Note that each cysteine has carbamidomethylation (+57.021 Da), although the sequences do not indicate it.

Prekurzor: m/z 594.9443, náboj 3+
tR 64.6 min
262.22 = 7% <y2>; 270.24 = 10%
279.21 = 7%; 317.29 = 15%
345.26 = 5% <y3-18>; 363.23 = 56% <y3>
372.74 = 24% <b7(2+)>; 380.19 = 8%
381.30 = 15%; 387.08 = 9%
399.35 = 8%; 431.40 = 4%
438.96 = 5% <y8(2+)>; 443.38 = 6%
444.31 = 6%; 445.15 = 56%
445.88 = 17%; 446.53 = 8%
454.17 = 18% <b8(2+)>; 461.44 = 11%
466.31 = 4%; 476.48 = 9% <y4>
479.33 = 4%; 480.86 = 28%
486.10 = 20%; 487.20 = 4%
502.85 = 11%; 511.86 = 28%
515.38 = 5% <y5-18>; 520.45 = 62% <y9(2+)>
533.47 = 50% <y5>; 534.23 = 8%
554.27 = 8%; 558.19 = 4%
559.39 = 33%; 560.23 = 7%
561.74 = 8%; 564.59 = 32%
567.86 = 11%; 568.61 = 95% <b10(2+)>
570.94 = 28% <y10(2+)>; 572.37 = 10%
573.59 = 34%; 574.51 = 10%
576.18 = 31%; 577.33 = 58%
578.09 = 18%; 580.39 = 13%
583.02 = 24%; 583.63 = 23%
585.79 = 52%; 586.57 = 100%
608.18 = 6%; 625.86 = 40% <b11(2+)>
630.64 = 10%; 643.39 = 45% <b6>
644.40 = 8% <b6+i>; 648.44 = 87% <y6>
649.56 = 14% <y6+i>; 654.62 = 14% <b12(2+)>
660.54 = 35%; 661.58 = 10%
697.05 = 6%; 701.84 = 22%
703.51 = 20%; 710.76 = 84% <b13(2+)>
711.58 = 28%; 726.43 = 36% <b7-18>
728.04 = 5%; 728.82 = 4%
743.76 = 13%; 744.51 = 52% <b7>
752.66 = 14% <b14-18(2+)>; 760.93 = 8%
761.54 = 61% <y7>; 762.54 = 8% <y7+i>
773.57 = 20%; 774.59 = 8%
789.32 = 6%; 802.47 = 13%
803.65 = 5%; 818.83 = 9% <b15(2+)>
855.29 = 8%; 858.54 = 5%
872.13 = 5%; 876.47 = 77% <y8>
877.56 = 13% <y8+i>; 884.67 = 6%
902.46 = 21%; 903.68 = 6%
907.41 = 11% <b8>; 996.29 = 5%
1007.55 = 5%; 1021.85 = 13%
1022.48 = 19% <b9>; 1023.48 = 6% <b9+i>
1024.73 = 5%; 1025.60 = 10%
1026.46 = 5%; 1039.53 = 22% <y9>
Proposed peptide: HYAGDVTYDIDGITDK 99%
Elemental formula: C78H115N19O29; Explained intensity: 48%; Bonds covered: 10 of 15; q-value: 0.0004; Source protein: Myosin-5 (MYO5, Q04439); Observed mass: 1781.811 Da

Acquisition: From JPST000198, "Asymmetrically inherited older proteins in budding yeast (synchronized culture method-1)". The sample derives from Saccharomyces cerevisiae. Sample conditions: material: mother cells; treatment: alpha-factor synchronization; time: one cell cycle after G1 release; fraction: fraction 2. Protein cleavage by trypsin. Instrument used: LTQ Orbitrap. MS2 resolution: low (0.5 m/z tolerance).